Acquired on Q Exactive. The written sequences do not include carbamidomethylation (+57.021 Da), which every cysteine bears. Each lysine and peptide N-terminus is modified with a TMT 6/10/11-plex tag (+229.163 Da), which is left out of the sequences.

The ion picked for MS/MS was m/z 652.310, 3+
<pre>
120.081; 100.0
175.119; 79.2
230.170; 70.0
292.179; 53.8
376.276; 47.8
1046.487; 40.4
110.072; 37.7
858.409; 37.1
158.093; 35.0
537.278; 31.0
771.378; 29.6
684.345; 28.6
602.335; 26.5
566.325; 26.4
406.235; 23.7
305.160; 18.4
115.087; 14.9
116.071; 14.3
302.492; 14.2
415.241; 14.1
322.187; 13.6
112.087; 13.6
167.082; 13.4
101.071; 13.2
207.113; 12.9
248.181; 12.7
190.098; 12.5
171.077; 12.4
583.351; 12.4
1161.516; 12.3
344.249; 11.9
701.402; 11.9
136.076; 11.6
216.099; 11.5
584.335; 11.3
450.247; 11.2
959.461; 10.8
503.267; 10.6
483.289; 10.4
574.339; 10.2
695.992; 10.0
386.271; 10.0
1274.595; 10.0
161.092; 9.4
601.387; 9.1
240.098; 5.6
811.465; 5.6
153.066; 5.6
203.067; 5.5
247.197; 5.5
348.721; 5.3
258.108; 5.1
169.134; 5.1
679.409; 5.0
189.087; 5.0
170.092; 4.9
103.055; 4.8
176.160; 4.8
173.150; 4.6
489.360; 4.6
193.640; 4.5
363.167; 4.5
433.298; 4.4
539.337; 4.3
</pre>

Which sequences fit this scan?
RNT[Phospho]IDSTSSFSQFR
Estimated confidence: 99%

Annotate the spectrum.
y1 = 175.119; y2 = 322.187; y3 = 450.247; y4 = 537.278; y5 = 684.345; y6 = 771.378; y7 = 858.409; y8 = 959.461; y9 = 1046.487; y10 = 1161.516; y11 = 1274.595; b1 = 386.271; b1++ = 193.640; y1-NH3 = 158.093; y2-NH3 = 305.160; b2-NH3 = 483.289; b3-H3PO4 = 583.351; b3-H3PO4++ = 292.179; b4-H3PO4++ = 348.721; b5-H3PO4 = 811.465; b5-H3PO4++ = 406.235; int(ST-CO) = 161.092; int(ST-H2O) = 171.077; int(ST) = 189.087; int(DS) = 203.067; int(SQ) = 216.099; int(FSQ) = 363.167; imm. Q = 101.071; imm. R-NH3 = 112.087; imm. F = 120.081; whole tag = 230.170